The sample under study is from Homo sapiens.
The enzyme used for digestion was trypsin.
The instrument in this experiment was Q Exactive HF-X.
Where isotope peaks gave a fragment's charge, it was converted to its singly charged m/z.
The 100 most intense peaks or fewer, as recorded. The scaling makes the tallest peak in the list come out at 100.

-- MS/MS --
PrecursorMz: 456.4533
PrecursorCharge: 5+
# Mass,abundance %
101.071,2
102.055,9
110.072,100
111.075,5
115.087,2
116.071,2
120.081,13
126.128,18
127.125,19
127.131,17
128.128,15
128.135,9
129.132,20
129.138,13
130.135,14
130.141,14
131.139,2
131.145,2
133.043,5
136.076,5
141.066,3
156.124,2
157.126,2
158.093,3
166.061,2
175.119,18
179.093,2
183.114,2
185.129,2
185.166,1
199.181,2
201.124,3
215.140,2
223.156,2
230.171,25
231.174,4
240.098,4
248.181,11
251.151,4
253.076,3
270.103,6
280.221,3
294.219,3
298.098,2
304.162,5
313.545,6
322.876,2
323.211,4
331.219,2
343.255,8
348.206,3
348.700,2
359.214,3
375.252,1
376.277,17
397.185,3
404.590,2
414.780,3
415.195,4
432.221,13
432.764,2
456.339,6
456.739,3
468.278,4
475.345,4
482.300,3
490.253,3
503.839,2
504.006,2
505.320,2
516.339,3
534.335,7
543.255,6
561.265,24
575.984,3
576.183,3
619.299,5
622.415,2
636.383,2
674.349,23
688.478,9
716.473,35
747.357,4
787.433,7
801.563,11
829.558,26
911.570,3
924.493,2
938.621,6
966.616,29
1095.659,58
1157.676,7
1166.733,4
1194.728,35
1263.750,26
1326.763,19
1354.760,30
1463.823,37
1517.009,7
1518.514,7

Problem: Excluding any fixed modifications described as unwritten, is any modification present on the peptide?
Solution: Yes, namely a TMT 6/10/11-plex tag on the N-terminus, a TMT 6/10/11-plex tag on K1 and carbamidomethylation on C7.

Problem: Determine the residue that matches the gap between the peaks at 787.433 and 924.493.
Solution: The residue matching the gap of 137.060 is histidine (H), residue mass 137.059.

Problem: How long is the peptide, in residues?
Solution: 14 residues long.

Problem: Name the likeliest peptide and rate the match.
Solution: [+229.1629]-K[+229.1629]ELHEVC[+57.0215]HLLEQER (99%)

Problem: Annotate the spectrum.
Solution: 175.119: y1, 304.162: y2, 432.221: y3, 561.265: y4, 674.349: y5, 787.433: y6, 924.493: y7, 294.219: b1++, 716.473: b2, 829.558: b3, 966.616: b4, 322.876: b4+++, 1095.659: b5, 1194.728: b6, 1354.760: b7, 158.093: y1-NH3, 415.195: y3-NH3, 543.255: y4-H2O, 688.478: a2, 801.563: a3, 938.621: a4, 1166.733: a6, 1326.763: a7, 223.156: int. LH-CO, 251.151: int. LH, 270.103: int. C[+57.0215]H-CO, 298.098: int. C[+57.0215]H, 101.071: imm. Q, 102.055: imm. E, 110.072: imm. H, 133.043: imm. C(cam), 230.171: intact tag, 126.128: reporter ion, 127.125: reporter ion, 127.131: reporter ion, 128.128: reporter ion, 128.135: reporter ion, 129.132: reporter ion, 129.138: reporter ion, 130.135: reporter ion, 130.141: reporter ion, 131.139: reporter ion, 131.145: reporter ion, 111.075: imm. H iso1, 231.174: intact tag iso1